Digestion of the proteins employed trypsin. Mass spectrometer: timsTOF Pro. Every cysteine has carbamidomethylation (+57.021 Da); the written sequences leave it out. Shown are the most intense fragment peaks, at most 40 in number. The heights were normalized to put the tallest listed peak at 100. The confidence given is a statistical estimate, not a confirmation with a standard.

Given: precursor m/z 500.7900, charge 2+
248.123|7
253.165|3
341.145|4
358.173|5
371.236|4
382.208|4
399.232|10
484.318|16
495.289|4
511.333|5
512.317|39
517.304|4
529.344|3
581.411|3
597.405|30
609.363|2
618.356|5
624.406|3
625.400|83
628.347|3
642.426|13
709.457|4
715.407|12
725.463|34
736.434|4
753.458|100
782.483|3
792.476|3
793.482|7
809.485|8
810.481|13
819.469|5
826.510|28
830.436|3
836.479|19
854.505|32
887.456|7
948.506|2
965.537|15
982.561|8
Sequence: LREILQTQ
Probability correct: 99%
Close rivals: none in contention
Chemical formula: C43H77N13O14 | Calculated monoisotopic mass: 999.5713 Da | Precursor mass error: -5.8 ppm | Explained intensity: 72% | Bonds covered: 5 of 7 | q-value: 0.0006 | Neutral mass: 999.565 Da | Termini: one end was not made by the enzyme
Labelled peaks: 753.46 b6, 625.40 b5, 512.32 b4, 725.46 a6, 854.51 b7, 597.41 a5, 826.51 a7, 484.32 a4, 399.23 b3, 248.12 y2, 358.17 y3-H2O, 495.29 b4-NH3, 371.24 a3, 382.21 b3-NH3, 736.43 b6-NH3, 253.17 b2-NH3